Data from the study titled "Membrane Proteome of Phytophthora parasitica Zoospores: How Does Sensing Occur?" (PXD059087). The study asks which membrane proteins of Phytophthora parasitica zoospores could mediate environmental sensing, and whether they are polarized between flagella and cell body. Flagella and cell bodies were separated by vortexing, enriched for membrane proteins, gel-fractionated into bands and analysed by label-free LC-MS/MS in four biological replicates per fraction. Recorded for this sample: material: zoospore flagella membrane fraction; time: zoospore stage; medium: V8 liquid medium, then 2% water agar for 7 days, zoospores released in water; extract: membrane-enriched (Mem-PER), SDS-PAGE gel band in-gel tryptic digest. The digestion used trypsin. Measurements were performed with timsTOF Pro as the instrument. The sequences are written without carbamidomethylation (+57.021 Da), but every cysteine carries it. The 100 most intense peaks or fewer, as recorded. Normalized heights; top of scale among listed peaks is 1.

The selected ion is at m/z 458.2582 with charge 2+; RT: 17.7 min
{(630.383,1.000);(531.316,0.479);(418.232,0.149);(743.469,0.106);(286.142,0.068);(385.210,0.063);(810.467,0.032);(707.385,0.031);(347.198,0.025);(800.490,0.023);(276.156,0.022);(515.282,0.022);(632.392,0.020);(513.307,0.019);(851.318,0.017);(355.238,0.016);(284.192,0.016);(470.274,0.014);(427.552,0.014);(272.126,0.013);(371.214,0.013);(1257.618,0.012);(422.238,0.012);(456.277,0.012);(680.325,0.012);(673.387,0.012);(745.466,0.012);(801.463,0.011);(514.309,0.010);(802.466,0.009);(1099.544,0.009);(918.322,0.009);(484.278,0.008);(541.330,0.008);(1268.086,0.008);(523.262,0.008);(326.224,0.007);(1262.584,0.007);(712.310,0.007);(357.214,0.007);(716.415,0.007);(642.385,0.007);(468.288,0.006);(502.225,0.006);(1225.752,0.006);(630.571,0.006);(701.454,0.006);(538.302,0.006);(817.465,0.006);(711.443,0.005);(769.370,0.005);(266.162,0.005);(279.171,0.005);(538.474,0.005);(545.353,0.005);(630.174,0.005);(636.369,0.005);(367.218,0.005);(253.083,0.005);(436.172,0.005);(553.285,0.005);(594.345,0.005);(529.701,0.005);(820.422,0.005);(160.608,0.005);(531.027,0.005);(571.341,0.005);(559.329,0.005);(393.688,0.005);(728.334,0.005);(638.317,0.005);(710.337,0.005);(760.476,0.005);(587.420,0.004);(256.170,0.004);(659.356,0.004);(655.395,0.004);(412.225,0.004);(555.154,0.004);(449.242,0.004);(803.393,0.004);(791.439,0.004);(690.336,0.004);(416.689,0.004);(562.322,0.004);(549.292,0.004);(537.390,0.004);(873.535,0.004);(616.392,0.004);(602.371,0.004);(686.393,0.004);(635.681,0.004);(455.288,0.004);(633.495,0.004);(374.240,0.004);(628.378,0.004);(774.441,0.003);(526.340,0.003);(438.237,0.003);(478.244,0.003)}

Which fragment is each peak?
276.156 y(2) +EK
347.198 y(3) +A
418.232 y(4) +A
531.316 y(5) +I
266.162 y(5)²⁺
630.383 y(6) +V
743.469 y(7) +I
800.490 y(8) +G
286.142 b(3) +DGI
385.210 b(4) +V
513.307 y(5)-H2O
357.214 a(4)
272.126 internal AAE
355.238 internal VIAA
514.309 y(5)-H2O+i

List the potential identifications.
DGIVIAAEK
Probability correct: 90%

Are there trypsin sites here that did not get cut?
No missed cleavages.

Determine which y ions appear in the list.
y2, y3, y4, y5, y6, y7 and y8.